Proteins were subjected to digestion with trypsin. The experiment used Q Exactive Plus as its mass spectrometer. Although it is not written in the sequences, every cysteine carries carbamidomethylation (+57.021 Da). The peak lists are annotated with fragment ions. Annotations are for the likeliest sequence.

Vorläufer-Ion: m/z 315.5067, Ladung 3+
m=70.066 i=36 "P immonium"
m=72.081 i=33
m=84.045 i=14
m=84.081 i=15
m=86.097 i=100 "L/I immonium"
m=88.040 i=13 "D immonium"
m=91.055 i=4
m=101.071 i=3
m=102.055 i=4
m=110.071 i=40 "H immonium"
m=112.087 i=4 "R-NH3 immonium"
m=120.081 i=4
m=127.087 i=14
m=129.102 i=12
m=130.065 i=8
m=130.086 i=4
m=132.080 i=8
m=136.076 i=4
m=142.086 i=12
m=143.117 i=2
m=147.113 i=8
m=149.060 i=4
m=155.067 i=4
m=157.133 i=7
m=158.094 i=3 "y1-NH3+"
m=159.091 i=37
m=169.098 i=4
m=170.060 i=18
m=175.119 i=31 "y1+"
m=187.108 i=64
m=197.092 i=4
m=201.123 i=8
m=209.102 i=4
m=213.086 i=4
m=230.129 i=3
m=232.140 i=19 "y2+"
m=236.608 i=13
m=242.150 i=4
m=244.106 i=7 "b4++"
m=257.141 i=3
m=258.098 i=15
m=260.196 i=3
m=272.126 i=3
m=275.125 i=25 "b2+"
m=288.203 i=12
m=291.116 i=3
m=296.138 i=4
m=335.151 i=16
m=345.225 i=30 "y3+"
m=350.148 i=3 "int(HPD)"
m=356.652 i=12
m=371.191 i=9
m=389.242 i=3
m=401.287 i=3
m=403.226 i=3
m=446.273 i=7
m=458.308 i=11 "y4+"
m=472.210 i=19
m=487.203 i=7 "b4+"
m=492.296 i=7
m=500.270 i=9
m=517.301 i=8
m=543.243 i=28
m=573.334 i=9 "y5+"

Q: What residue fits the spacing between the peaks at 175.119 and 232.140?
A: Observed 57.021, residue mass 57.021, matched to glycine (G).

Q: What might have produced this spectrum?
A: {"HHPDILGR": "99%"}

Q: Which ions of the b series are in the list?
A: b2 and b4.

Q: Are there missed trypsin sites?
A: None present.